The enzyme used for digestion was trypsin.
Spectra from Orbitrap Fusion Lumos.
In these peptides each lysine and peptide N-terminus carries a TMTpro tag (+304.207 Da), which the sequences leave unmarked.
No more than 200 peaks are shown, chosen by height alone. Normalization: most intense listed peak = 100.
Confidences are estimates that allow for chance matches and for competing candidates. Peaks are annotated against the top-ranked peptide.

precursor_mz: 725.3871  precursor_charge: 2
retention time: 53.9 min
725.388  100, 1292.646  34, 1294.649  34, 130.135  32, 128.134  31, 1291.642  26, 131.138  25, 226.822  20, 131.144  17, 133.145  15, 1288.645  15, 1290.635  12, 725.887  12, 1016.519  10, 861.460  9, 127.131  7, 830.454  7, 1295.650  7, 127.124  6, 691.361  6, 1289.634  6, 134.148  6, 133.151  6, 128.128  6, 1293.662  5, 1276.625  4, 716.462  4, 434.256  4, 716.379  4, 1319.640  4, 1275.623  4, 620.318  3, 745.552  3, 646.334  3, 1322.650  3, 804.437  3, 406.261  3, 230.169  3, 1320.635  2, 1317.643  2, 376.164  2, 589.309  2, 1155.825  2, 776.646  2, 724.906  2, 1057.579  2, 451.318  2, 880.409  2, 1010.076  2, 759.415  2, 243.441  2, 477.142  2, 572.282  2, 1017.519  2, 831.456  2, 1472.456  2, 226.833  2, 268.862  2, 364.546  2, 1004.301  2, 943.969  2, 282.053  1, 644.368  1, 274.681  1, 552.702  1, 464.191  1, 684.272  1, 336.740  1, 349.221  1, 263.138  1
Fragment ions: 127.124 is tag reporter, 127.131 is tag reporter, 128.128 is tag reporter, 128.134 is tag reporter, 130.135 is tag reporter, 131.138 is tag reporter, 131.144 is tag reporter, 133.145 is tag reporter, 133.151 is tag reporter, 134.148 is tag reporter, 376.164 is y3-NH3, 406.261 is a1, 434.256 is b1, 572.282 is y5-NH3, 589.309 is y5, 620.318 is b3, 646.334 is y6, 691.361 is b4, 716.379 is precursor-H2O++, 725.388 is precursor++, 725.887 is precursor++ iso1, 759.415 is y7, 804.437 is b5, 830.454 is y8, 831.456 is y8 iso1, 861.460 is b6, 1016.519 is y10, 1017.519 is y10 iso1, 1057.579 is b8
Sequences that fit:
- EGEALGPVMSR | 99%
Calculated monoisotopic mass: 1448.7618 Da
Error: -1.5 ppm
Matched intensity: 59%
Cleavages seen: 6 of 10
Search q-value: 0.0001
Precursor neutral mass: 1448.760 Da